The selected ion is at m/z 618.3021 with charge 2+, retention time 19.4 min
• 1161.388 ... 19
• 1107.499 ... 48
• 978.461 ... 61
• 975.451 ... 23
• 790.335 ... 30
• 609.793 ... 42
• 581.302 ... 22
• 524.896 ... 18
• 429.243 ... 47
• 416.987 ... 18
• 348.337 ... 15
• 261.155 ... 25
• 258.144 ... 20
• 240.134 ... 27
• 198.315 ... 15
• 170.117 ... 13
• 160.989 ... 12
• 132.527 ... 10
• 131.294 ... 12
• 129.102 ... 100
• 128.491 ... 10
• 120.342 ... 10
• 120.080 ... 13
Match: KESSFNNPANK
How sure: 0.90
Runners-up: -
Elemental formula: C52H82N16O19; Theoretical neutral mass: 1234.5942 Da; Error: -3.7 ppm; Intensity explained: 72%; Cleavages seen: 4 of 10; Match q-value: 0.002; From protein: ATPase AAA-2 domain protein (Fjoh_2583, A5FGR7); Location: 173-183; Species: Flavobacterium johnsoniae; Specificity: one end was not made by the enzyme; Residues whose order the peaks leave open: S3-N7, P8-A9, N10-K11
Fragment ions:
120.080	imm F
129.102	y1-H2O+
240.134	b2-H2O+
258.144	b2+
261.155	y2+
429.243	y4+
609.793	precursor-NH3++
790.335	b7-NH3+
975.451	b9+
978.461	y9+
1107.499	y10+

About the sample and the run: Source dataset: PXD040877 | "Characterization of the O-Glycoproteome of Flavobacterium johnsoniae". The biological source of the sample is Flavobacterium johnsoniae UW101. The sample: strain: UW101; extract: SDS-PAGE gel bands, trypsin digest. The digesting enzyme was trypsin. Spectrometer: Orbitrap Fusion Lumos.